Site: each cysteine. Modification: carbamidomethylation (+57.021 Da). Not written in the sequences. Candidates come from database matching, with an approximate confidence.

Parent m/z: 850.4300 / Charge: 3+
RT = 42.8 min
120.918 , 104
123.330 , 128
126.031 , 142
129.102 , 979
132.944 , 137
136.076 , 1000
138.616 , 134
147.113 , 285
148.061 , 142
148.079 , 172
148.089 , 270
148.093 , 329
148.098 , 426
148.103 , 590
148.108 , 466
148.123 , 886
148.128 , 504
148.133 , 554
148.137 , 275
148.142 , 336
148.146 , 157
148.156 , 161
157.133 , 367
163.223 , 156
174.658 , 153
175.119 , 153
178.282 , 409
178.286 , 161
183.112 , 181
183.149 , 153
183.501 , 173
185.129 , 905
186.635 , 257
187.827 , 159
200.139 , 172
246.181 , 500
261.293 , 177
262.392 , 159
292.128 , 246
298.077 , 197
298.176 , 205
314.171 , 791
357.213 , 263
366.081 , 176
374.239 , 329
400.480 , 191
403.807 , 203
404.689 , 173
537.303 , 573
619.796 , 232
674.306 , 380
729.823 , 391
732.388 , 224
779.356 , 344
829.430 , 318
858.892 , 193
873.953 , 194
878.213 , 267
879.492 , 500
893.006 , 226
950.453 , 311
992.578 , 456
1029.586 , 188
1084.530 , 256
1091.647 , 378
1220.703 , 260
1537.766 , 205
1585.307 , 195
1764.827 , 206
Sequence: LAEYKYYDM(ox)HQVISAALYQVK
Conf.: 0.99
Other candidates: none
Modified residues: oxidation on M9 | Chemical formula: C118H177N27O34S | Explained intensity: 39% | Bond coverage: 10 of 20 | Protein's organism: Escherichia coli | Residues the ladder does not order: L1-A2, Y4-Q11, S14-A16
Interpreted peaks: 129.102: y1-H2O, 136.076: imm Y, 147.113: y1, 157.133: a2, 185.129: b2, 246.181: y2, 314.171: b3, 357.213: y3-NH3, 374.239: y3, 537.303: y4, 729.823: b11 2+, 779.356: b12 2+, 879.492: y8, 950.453: b16 2+, 992.578: y9, 1091.647: y10

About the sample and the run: This sample is of Escherichia coli origin. Proteins were cut into peptides with trypsin. The mass spectrometer used for acquisition was Q Exactive.